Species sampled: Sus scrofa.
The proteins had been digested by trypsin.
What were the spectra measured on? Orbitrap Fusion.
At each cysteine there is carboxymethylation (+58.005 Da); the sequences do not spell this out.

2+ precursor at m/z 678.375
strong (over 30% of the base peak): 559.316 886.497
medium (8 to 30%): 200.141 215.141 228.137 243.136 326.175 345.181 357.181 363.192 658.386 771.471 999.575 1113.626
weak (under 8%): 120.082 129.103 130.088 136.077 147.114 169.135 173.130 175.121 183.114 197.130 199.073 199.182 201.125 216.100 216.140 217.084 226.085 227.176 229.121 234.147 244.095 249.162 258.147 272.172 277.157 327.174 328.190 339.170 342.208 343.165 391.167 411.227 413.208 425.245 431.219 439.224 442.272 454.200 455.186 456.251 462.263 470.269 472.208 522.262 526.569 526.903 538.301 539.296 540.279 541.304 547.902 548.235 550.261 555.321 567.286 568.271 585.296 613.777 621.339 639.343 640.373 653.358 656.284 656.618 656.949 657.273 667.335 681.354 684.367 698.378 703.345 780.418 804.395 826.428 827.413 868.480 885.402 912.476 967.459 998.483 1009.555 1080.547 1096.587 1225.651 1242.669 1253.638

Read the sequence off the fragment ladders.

The neutral mass of the precursor (m/z 678.375, 2+) is 1354.735 Da.

y series read C-terminus first; origin at water plus a proton (19.018):
y1 147.114: +128.096 = K
y2 234.147: +87.033 = S
y3 363.192: +129.045 = E
y4 462.263: +99.071 = V
y5 559.316: +97.053 = P
y6 658.386: +99.070 = V
y7 771.471: +113.085 = L/I
y8 886.497: +115.026 = D
y9 999.575: +113.078 = L/I
y10 1113.626: +114.051 = N
y11 1242.669: +129.043 = E
Subtracting the last y ion from MH+: 113.07 = L/I

The b ions, taken from the N-terminus, build up from a proton (1.007):
b2 243.136: +242.129 = a gap that could be E + L/I, or K + N
b3 357.181: +114.045 = N
b4 470.269: +113.088 = L/I
b5 585.296: +115.027 = D
b6 698.378: +113.082 = L/I

Peptide match IENLDLVPVESK; calc. mass 1354.734 Da. Caveat: nothing in these steps tells L from I.

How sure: 99%
What each peak is:
| m/z | ion |
|---|---|
| 147.11 | y1 |
| 234.15 | y2 |
| 363.19 | y3 |
| 462.26 | y4 |
| 559.32 | y5 |
| 658.39 | y6 |
| 771.47 | y7 |
| 886.50 | y8 |
| 999.58 | y9 |
| 1113.63 | y10 |
| 1242.67 | y11 |
| 243.14 | b2 |
| 357.18 | b3 |
| 470.27 | b4 |
| 585.30 | b5 |
| 698.38 | b6 |
| 129.10 | y1-H2O |
| 130.09 | y1-NH3 |
| 216.14 | y2-H2O |
| 345.18 | y3-H2O |
| 541.30 | y5-H2O |
| 640.37 | y6-H2O |
| 868.48 | y8-H2O |
| 1225.65 | y11-NH3 |
| 339.17 | b3-H2O |
| 567.29 | b5-H2O |
| 568.27 | b5-NH3 |
| 681.35 | b6-NH3 |
| 780.42 | b7-NH3 |
| 215.14 | a2 |
| 442.27 | a4 |
| 169.14 | VP-CO internal |
| 197.13 | VP internal |
| 199.07 | ES-H2O internal |
| 200.14 | NL-CO internal |
| 201.13 | LD-CO internal |
| 216.10 | EN-CO internal |
| 217.08 | ES internal |
| 226.09 | EN-H2O internal |
| 228.14 | NL internal |
| 229.12 | LD internal |
| 244.10 | EN internal |
| 326.18 | PVE internal |
| 328.19 | DLV internal |
| 342.21 | LDL internal |
| 343.17 | NLD internal |
| 413.21 | PVES internal |
| 425.25 | DLVP internal |
| 456.25 | NLDL internal |
| 472.21 | ENLD internal |